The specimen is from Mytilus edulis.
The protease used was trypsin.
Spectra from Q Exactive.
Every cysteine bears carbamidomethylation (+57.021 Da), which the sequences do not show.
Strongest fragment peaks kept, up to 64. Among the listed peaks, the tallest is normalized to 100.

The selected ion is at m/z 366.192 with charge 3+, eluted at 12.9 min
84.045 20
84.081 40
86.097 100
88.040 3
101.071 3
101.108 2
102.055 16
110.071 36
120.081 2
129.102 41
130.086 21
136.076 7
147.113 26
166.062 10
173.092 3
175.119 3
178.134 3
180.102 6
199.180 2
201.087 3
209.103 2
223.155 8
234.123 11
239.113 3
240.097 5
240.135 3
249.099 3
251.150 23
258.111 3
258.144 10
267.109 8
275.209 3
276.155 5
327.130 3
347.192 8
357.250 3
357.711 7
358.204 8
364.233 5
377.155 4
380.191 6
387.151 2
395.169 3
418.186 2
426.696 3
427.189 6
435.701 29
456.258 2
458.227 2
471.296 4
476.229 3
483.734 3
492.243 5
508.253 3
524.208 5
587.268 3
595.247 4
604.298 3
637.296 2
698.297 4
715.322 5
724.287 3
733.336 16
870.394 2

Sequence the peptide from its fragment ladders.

Precursor record: m/z 366.192 | charge 3+ | neutral mass 1095.554 Da.

Start at 19.018 (water plus a proton) and follow the y series from the C-terminus:
y1 147.113: +128.095 = K
y2 276.155: +129.042 = E
y3 347.192: +71.037 = A
y5 604.298: +257.106 = possibly A + W, or E + Q
y6 733.336: +129.038 = E
y7 870.394: +137.058 = H
Last y ion to whole peptide (MH+): 226.17 = a gap consistent with L/I + L/I

These singly charged ions give only part of the sequence: <gap 226.17>HE<gap 257.106>AEK.

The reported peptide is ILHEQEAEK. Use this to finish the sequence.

IL weighs 226.168, for the gap of 226.17.
QE weighs 257.101, for the gap of 257.106.
Calculated mass 1095.556 Da; observed 1095.554 Da.

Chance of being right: 99%
Identified fragments: 84.045 = imm. E-18; 84.081 = imm. K-17; 86.097 = imm. L/I; 101.071 = imm. Q; 101.108 = imm. K; 102.055 = imm. E; 110.071 = imm. H; 129.102 = y1-18; 130.086 = y1-17; 147.113 = y1; 173.092 = internal-EA-28; 199.180 = a2; 201.087 = internal-EA; 223.155 = internal-LH-28; 239.113 = internal-HE-28; 240.097 = internal-EQ-18; 249.099 = internal-HE-18; 251.150 = internal-LH; 258.111 = internal-EQ; 258.144 = y2-18; 267.109 = internal-HE; 276.155 = y2; 347.192 = y3; 364.233 = b3; 377.155 = internal-HEQ-18; 380.191 = internal-LHE; 387.151 = internal-EQE; 395.169 = internal-HEQ; 426.696 = y7-18^2+; 427.189 = y7-17^2+; 435.701 = y7^2+; 458.227 = y4-18; 483.734 = y8-17^2+; 492.243 = y8^2+; 508.253 = internal-LHEQ; 524.208 = internal-HEQE; 587.268 = y5-17; 604.298 = y5; 715.322 = y6-18; 733.336 = y6; 870.394 = y7